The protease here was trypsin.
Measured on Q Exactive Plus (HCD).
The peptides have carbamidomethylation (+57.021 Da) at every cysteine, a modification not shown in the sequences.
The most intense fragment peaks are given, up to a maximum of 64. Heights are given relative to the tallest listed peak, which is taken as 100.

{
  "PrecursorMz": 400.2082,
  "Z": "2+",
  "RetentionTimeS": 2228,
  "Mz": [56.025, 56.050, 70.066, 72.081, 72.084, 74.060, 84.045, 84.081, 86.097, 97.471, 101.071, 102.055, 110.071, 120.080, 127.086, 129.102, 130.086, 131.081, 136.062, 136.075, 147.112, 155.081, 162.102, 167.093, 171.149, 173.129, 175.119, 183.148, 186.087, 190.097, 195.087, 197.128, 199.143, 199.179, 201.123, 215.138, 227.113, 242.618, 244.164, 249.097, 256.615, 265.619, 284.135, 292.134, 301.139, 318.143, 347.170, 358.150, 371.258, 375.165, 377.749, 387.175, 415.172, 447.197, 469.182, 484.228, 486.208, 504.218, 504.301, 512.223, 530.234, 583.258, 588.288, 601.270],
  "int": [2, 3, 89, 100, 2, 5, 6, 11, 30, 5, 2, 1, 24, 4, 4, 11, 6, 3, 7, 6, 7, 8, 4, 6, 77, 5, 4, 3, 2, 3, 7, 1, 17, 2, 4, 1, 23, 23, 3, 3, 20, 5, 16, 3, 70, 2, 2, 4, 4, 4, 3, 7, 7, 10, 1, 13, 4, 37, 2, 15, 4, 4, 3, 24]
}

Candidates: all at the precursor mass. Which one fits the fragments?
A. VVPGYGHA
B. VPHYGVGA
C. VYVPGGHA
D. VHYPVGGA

The peptide is VVPGYGHA (A).

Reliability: 99%
Annotation: 227.113 -> y2, 284.135 -> y3, 447.197 -> y4, 504.218 -> y5, 601.270 -> y6, 301.139 -> y6 2+, 199.143 -> b2, 171.149 -> a2, 127.086 -> internal-PG-CO, 155.081 -> internal-PG, 167.093 -> internal-GH-CO, 195.087 -> internal-GH, 197.128 -> internal-VP, 318.143 -> internal-PGY, 358.150 -> internal-YGH, 375.165 -> internal-PGYG, 415.172 -> internal-GYGH, 512.223 -> internal-PGYGH, 70.066 -> Imm-P, 72.081 -> Imm-V, 110.071 -> Imm-H, 136.075 -> Imm-Y